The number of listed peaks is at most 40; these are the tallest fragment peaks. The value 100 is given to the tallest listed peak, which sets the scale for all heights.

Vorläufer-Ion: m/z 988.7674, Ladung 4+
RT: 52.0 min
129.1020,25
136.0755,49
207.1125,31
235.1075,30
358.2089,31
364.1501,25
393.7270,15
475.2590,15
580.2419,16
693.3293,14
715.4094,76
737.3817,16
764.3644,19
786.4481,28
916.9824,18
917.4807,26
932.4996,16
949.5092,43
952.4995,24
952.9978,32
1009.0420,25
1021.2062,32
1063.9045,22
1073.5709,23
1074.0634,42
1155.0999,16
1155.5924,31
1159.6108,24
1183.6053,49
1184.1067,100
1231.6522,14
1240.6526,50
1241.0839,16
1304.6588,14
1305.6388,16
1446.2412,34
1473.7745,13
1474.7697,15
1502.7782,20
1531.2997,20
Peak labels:
y6	715.41
y6++	358.21
y7 +A	786.45
y7++	393.73
y8 +Y	949.51
y8++	475.26
y16++	916.98
y17++ +A	952.50
y18++ +I	1009.04
y19++ +E	1073.57
y20++ +Y	1155.10
y21++ +G	1183.61
y23++ +EI	1304.66
b2 +AY	235.11
b3 +E	364.15
b5 +LC	580.24
b6 +L	693.33
b7 +A	764.36
b11	1231.65
b13 +LE	1473.77
b13++	737.38
a2	207.11
Imm-Y	136.08
y16++ isotope	917.48
y17++ isotope	953.00
y19++ isotope	1074.06
y20++ isotope	1155.59
y21++ isotope	1184.11
b13 isotope	1474.77
Leading candidate: AYELCLAKPELLEIGYEIAGDRIEEAIYAPSKVER (prob. 99%)
Calculated monoisotopic mass: 3951.0340 Da | Matched intensity: 76% | Protein match: Polyribonucleotide nucleotidyltransferase (pnp, B2UNA9) | Residues: 231-265 | Protein's organism: Akkermansia muciniphila | Stretches of unproven order: A1-Y2, L4-C5, K8-L11, G20-I27, P30-R35

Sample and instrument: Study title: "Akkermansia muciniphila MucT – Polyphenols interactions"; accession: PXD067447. Taxon: Akkermansia muciniphila ATCC BAA-835. Sample conditions: strain: MucT (ATCC BAA-835); material: cells; medium: basal medium; treatment: vehicle control; time: 21 h. Proteins were digested with trypsin. Instrument and fragmentation method: Orbitrap Exploris 480, HCD.